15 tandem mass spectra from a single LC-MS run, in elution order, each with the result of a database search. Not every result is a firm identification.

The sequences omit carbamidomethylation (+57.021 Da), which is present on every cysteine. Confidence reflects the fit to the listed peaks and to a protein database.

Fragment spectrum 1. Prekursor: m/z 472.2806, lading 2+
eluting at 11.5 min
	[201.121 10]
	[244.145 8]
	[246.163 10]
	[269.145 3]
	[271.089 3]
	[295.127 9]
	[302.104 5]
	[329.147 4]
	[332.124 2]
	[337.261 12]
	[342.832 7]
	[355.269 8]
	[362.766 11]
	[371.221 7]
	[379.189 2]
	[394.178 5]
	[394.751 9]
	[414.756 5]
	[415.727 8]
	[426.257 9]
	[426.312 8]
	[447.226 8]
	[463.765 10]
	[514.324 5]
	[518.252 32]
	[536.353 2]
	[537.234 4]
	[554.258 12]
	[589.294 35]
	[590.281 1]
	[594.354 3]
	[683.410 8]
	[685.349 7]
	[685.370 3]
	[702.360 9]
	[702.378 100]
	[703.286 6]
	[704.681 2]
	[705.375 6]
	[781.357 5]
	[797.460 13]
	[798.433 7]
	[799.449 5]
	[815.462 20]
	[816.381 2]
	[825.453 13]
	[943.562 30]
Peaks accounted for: 447.226 -> y4; 518.252 -> y5 +A; 589.294 -> y6 +A; 702.378 -> y7 +L; 815.462 -> y8 +L; 355.269 -> b3 +KLL; 426.312 -> b4 +A; 683.410 -> b7 +AGE; 797.460 -> b8 +N; 685.349 -> y7-NH3; 798.433 -> y8-NH3; 337.261 -> b3-H2O; 536.353 -> b6-H2O; 463.765 -> precursor-NH3^2; 943.562 -> precursor; 329.147 -> internal-AAGE
Candidate peptides:
1) KLLAAGENK, 99%

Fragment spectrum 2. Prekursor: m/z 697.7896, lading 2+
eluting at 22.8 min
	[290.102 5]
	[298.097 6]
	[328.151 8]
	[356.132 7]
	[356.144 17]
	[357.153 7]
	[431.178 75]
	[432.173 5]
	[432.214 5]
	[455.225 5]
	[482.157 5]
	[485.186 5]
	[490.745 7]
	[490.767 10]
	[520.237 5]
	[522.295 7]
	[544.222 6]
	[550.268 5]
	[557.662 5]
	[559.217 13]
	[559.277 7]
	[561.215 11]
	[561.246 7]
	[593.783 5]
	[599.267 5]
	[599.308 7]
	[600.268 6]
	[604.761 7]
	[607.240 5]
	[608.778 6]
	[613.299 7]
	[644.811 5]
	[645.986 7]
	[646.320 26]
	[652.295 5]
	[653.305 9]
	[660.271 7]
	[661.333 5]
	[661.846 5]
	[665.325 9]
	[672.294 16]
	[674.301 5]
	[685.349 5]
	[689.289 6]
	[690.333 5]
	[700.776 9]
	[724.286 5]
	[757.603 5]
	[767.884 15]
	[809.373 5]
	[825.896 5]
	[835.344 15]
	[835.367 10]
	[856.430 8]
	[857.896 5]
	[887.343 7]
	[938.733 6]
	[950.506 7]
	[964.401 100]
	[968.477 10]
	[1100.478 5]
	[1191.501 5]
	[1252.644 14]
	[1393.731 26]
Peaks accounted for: 431.178 -> y4; 559.217 -> b5; 672.294 -> b6 +L; 835.367 -> b7 +Y; 964.401 -> b8 +E; 660.271 -> b11^2 +PEE; 689.289 -> precursor-NH3^2; 356.144 -> internal-EPE; 485.186 -> internal-EPEE
Candidate peptides:
1) DRGDDLYEPEEG, 90%

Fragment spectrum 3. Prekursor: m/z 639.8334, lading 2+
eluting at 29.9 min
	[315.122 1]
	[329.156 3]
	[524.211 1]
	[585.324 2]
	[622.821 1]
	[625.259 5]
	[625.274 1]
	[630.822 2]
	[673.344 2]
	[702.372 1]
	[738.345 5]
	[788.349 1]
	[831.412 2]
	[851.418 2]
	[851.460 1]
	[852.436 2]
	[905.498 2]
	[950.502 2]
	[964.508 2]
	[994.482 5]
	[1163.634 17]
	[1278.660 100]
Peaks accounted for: 950.502 -> y8; 1163.634 -> y10 +GR; 329.156 -> b3 +DGR; 630.822 -> precursor-H2O^2; 1278.660 -> precursor
Candidate peptides:
1) DGRPLLYMSAR, 60%
2) another sequence or form, 40%

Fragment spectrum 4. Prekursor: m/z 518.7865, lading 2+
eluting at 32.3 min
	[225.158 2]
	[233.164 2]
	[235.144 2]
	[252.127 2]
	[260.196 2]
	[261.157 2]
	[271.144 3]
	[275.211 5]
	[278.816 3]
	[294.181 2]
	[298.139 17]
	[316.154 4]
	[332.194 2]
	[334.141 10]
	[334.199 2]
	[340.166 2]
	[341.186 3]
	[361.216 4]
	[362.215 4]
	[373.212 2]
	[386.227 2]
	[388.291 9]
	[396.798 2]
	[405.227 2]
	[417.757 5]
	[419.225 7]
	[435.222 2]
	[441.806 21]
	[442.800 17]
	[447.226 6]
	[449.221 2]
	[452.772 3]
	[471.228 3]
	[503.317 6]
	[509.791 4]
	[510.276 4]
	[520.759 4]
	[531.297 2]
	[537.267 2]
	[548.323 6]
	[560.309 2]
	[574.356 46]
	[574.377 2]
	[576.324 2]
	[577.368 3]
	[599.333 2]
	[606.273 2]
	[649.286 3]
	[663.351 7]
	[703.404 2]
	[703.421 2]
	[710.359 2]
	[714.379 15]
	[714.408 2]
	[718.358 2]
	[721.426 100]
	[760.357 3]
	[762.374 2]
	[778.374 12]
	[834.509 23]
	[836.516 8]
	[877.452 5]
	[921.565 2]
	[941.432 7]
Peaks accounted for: 275.211 -> y2 +KK; 388.291 -> y3 +L; 503.317 -> y4 +D; 574.356 -> y5 +A; 721.426 -> y6 +F; 361.216 -> y6^2; 834.509 -> y7 +L; 417.757 -> y7^2; 316.154 -> b3 +DSL; 649.286 -> b6 +FAD; 762.374 -> b7 +L; 703.421 -> y6-H2O; 298.139 -> b3-H2O; 509.791 -> precursor-H2O^2; 510.276 -> precursor-NH3^2; 334.141 -> internal-FAD; 447.226 -> internal-LFAD
Candidate peptides:
1) DSLFADLKK, 99%

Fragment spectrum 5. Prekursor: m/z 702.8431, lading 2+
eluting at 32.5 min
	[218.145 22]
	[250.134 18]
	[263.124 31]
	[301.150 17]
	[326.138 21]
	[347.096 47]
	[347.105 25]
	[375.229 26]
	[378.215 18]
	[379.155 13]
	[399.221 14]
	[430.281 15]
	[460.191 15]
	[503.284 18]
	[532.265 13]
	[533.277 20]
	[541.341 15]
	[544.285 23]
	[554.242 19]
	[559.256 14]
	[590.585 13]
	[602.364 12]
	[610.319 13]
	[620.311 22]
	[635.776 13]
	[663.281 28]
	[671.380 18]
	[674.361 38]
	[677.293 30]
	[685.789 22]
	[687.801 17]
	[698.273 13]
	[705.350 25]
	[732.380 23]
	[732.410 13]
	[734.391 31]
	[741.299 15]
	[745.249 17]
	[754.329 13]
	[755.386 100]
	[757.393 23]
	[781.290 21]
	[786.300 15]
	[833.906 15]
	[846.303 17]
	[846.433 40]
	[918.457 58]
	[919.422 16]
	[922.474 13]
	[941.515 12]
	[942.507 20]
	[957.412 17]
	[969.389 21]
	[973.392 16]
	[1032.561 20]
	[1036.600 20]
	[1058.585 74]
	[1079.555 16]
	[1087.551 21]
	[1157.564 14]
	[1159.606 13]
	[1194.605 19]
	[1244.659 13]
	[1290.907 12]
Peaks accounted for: 430.281 -> y4; 602.364 -> y6 +AT; 846.433 -> y8 +DE; 1058.585 -> y10 +LV; 1244.659 -> y12 +DA; 347.105 -> b3 +CDA; 460.191 -> b4 +L; 559.256 -> b5 +V; 957.412 -> b9-H2O
Candidate peptides:
1) CDALVDEATIAAR, 99%

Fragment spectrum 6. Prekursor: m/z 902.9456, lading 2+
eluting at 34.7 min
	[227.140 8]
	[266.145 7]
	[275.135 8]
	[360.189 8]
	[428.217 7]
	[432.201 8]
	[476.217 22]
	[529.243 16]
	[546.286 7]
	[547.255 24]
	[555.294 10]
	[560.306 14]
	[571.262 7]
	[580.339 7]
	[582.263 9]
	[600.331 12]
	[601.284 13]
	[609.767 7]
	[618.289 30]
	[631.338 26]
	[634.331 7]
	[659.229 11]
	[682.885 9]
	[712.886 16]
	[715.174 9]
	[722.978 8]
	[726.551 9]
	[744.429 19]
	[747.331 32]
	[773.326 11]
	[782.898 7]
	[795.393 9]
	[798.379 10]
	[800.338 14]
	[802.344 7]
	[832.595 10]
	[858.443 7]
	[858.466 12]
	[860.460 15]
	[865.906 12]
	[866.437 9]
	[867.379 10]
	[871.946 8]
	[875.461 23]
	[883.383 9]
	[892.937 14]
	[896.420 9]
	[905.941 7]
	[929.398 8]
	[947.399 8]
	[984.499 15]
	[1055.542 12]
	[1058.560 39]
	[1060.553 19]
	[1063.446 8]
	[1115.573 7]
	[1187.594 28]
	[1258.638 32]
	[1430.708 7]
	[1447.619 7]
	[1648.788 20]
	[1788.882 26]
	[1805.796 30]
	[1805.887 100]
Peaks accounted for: 560.306 -> y5; 631.338 -> y6 +A; 744.429 -> y7 +L; 858.466 -> y8 +N; 1058.560 -> y10 +AE; 1187.594 -> y11 +E; 1258.638 -> y12 +A; 1430.708 -> y14 +TA; 1648.788 -> y16 +M[Oxidation]A; 476.217 -> b5; 547.255 -> b6 +A; 618.289 -> b7 +A; 747.331 -> b8 +E; 947.399 -> b10 +AE; 865.906 -> y17-NH3^2; 529.243 -> b6-H2O; 929.398 -> b10-H2O; 428.217 -> internal-AENL
Candidate peptides:
1) GVM[Oxidation]ATAAEAENLADGQLK, 99%

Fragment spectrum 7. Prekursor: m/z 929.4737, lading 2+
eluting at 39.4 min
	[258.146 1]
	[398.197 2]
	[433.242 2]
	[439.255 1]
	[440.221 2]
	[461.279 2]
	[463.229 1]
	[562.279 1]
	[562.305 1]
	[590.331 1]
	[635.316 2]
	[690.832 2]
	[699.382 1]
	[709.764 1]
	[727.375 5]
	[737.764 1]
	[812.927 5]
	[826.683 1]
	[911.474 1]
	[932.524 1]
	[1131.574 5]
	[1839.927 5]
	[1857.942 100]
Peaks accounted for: 433.242 -> y4; 562.279 -> y5 +E; 1131.574 -> y10; 461.279 -> b4; 727.375 -> b6 +EH; 258.146 -> y2-NH3; 690.832 -> y12-NH3^2; 699.382 -> a6; 1857.942 -> precursor
Candidate peptides:
1) AYLLEHPEVLMEASQK, 90%

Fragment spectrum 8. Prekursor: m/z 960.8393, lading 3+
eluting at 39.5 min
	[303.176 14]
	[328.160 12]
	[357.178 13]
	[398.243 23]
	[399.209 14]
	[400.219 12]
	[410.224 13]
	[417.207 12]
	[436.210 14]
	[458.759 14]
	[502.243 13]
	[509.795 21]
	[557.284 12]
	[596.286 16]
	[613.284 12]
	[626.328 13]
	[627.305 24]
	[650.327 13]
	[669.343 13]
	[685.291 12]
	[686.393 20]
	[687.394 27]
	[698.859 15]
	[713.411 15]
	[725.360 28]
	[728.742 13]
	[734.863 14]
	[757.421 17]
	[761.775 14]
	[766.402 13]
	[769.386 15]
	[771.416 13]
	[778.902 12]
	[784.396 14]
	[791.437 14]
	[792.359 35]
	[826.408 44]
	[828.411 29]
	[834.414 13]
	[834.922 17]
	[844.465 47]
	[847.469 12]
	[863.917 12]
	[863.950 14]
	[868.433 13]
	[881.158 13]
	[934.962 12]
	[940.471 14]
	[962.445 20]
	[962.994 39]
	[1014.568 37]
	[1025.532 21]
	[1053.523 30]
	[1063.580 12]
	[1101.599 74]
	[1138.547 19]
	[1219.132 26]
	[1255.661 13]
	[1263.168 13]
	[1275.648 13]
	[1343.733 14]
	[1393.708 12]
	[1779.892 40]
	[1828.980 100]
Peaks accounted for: 686.393 -> y6; 757.421 -> y7 +A; 844.465 -> y8 +S; 1014.568 -> y10 +VA; 1101.599 -> y11 +S; 771.416 -> y15^2; 1063.580 -> y21^2; 357.178 -> b3 +DQI; 627.305 -> b6 +AQA; 826.408 -> b8 +QA; 1053.523 -> b10 +NI; 1779.892 -> b17; 1025.532 -> a10; 328.160 -> internal-QAQ; 400.219 -> internal-IGTQ
Candidate peptides:
1) DQIAQAQANIGTQQAQISVASAQLAQAR, 90%

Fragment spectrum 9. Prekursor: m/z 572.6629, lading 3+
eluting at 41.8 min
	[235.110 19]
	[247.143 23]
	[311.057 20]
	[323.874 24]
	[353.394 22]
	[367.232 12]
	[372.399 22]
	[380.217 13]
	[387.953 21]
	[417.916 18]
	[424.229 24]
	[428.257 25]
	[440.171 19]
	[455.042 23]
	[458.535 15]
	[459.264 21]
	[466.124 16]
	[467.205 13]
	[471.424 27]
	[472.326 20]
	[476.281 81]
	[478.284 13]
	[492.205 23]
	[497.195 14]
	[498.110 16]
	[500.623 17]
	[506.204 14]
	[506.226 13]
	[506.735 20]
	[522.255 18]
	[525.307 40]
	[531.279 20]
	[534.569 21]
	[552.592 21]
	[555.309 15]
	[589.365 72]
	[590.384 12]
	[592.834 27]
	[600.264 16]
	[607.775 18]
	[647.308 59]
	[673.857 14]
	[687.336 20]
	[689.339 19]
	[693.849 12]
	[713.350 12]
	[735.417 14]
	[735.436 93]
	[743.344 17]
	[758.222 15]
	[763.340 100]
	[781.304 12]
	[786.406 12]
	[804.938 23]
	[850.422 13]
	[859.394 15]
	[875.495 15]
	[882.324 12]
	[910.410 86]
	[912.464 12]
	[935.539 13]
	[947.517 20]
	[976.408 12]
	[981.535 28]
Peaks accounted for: 476.281 -> y4; 589.365 -> y5 +I; 981.535 -> y9; 428.257 -> b4; 525.307 -> b5 +P; 735.436 -> b7 +PL; 459.264 -> y4-NH3; 875.495 -> b9-H2O; 555.309 -> b11-H2O^2
Candidate peptides:
1) AKIDPPLASSFITTVR, 90%

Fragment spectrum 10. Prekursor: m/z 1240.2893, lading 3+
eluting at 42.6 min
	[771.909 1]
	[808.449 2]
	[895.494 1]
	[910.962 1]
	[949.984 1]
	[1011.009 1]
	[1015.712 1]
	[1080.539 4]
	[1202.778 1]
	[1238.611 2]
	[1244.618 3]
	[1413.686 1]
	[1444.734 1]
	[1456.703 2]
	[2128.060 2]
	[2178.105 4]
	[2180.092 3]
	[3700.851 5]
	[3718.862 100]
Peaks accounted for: 808.449 -> y8; 895.494 -> y9 +S; 1244.618 -> y12 +DFS; 1444.734 -> y14 +TV; 949.984 -> y19^2; 2128.060 -> y22 +SAA; 910.962 -> b17^2; 2178.105 -> b21; 1080.539 -> b21-H2O^2; 3718.862 -> precursor
Candidate peptides:
1) TLYSDQKPAQLFQASAAAQSAPTVDFSSPPTATPPK, 60%
2) another sequence or form, 40%

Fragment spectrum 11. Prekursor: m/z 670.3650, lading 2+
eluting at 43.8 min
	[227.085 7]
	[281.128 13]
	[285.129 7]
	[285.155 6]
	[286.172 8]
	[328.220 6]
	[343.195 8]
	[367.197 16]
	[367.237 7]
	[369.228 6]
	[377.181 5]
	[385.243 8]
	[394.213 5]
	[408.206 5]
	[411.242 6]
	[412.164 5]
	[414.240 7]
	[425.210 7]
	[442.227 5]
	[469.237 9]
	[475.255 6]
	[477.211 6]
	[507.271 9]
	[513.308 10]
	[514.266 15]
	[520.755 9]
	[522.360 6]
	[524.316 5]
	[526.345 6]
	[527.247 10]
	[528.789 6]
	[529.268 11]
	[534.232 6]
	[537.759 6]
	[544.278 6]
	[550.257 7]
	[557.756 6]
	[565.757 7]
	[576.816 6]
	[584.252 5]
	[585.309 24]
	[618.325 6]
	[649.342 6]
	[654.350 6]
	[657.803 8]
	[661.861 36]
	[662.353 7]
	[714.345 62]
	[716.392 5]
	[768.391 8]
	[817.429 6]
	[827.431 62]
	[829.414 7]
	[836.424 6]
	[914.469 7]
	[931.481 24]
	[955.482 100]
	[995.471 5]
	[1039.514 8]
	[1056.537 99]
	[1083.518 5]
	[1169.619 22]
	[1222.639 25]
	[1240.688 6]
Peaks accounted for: 367.197 -> y3 +YGK; 514.266 -> y4 +F; 585.309 -> y5 +A; 714.345 -> y6 +E; 827.431 -> y7 +L; 955.482 -> y8 +Q; 1056.537 -> y9 +T; 1169.619 -> y10 +L; 385.243 -> b4; 513.308 -> b5 +Q; 469.237 -> y8-H2O^2; 1039.514 -> y9-NH3; 1222.639 -> y11-H2O; 367.237 -> b4-H2O; 661.861 -> precursor-NH3^2; 343.195 -> internal-LTQ; 442.227 -> internal-QLEA
Candidate peptides:
1) VALTQLEAFYGK, 99%

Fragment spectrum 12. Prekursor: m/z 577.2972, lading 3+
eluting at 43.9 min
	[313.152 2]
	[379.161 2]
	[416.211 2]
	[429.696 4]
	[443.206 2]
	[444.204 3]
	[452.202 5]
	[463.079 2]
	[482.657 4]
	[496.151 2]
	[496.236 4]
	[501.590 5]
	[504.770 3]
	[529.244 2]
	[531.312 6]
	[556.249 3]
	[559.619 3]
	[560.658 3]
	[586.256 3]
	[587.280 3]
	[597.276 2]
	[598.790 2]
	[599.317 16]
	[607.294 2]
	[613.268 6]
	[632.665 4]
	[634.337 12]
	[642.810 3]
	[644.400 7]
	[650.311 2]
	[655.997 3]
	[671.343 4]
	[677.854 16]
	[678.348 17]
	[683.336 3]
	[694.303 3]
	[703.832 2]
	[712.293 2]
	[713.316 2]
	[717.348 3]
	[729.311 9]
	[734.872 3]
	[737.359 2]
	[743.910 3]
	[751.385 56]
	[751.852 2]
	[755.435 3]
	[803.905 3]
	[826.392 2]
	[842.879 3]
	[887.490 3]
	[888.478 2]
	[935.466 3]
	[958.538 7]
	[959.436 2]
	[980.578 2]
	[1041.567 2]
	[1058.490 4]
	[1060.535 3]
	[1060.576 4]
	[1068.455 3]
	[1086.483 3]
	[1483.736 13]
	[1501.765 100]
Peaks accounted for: 531.312 -> y5; 644.400 -> y6 +L; 887.490 -> y8 +DQ; 958.538 -> y9 +A; 634.337 -> y12^2 +AHT; 677.854 -> y13^2 +S; 1501.765 -> y14 +F; 751.385 -> y14^2; 1086.483 -> b10; 755.435 -> y7-NH3; 1041.567 -> y10-H2O; 1483.736 -> y14-H2O; 1068.455 -> b10-H2O; 1058.490 -> a10; 443.206 -> internal-FSAH
Candidate peptides:
1) DLFSAHTADQLIEAAK, 90%

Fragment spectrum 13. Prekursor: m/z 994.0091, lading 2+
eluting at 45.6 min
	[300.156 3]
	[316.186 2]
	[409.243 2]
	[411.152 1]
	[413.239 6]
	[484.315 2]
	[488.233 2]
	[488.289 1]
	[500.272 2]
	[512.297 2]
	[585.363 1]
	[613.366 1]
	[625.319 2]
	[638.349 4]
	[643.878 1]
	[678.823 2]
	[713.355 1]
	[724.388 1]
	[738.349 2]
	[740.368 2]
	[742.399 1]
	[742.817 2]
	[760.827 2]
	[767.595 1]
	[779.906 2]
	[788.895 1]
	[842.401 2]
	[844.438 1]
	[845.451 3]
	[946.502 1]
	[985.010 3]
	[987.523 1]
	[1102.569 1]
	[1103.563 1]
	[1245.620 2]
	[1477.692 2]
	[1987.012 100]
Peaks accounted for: 488.289 -> y4; 740.368 -> y6 +HD; 1245.620 -> y11; 738.349 -> y13^2 +TE; 844.438 -> y15^2 +LV; 300.156 -> b3 +DAL; 413.239 -> b4 +L; 613.366 -> b6 +VT; 742.399 -> b7 +E; 678.823 -> y12-H2O^2; 724.388 -> b7-H2O; 585.363 -> a6; 985.010 -> precursor-H2O^2; 1987.012 -> precursor
Candidate peptides:
1) DALLVTESGIFTHDDVVR, 90%

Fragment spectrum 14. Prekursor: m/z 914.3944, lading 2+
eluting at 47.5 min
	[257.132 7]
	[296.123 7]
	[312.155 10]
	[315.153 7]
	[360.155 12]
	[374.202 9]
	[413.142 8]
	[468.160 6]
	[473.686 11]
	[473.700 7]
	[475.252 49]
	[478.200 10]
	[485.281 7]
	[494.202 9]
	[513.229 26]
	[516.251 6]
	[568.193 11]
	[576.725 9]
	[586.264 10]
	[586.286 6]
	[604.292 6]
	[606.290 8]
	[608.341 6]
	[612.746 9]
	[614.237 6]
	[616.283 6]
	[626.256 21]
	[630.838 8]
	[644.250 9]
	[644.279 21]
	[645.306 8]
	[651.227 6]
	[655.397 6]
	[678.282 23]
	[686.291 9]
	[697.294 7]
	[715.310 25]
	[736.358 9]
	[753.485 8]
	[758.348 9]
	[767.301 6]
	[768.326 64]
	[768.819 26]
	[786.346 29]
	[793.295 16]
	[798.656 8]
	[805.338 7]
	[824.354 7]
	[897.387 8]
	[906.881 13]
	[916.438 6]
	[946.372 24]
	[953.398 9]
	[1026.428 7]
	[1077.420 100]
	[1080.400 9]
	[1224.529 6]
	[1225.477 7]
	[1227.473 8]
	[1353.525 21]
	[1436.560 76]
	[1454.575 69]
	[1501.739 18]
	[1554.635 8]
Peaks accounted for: 374.202 -> y4; 475.252 -> y5 +T; 604.292 -> y6 +E; 513.229 -> b5; 644.279 -> b6 +M; 715.310 -> b7 +A; 786.346 -> b8 +A; 946.372 -> b9 +C; 1077.420 -> b10 +M; 1353.525 -> b12 +FE; 1454.575 -> b13 +T; 586.286 -> y6-H2O; 296.123 -> b3-H2O; 626.256 -> b6-H2O; 697.294 -> b7-H2O; 768.326 -> b8-H2O; 1436.560 -> b13-H2O; 758.348 -> a8; 568.193 -> internal-CMFE
Candidate peptides:
1) TPDQAMAACMFETVGQA, 99%

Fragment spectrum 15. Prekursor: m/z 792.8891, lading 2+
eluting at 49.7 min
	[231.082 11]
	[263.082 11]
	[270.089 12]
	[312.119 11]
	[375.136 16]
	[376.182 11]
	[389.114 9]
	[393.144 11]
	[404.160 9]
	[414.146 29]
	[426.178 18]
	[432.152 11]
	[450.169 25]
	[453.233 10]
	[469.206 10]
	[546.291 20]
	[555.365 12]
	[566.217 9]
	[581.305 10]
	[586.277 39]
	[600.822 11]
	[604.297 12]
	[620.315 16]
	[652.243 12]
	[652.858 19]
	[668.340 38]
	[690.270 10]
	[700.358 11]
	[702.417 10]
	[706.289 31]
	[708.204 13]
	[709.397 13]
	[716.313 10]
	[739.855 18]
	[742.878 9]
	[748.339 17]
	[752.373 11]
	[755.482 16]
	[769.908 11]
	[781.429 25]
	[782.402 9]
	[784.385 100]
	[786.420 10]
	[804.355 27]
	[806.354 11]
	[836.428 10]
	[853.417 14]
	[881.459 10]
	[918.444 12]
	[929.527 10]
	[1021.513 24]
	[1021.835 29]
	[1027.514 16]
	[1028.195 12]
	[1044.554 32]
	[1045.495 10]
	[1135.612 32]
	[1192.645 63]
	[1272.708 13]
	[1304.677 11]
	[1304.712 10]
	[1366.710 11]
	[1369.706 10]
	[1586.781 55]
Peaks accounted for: 581.305 -> y4; 668.340 -> y5 +S; 781.429 -> y6 +L; 1135.612 -> y10; 1192.645 -> y11 +G; 1366.710 -> y13 +SS; 393.144 -> b4; 450.169 -> b5 +G; 804.355 -> b9; 375.136 -> b4-H2O; 432.152 -> b5-H2O; 784.385 -> precursor-NH3^2
Candidate peptides:
1) AM[Oxidation]SSGPSAVLSTWFK, 90%

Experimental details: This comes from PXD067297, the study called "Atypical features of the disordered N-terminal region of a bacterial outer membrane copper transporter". Derived from Caulobacter vibrioides NA1000. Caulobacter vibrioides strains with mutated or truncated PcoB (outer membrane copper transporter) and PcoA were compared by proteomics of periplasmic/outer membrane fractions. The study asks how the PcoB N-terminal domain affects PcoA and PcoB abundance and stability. Conditions of this sample: strain: NA1000; medium: PYE. Enzyme: trypsin. The mass spectrometer was timsTOF Pro.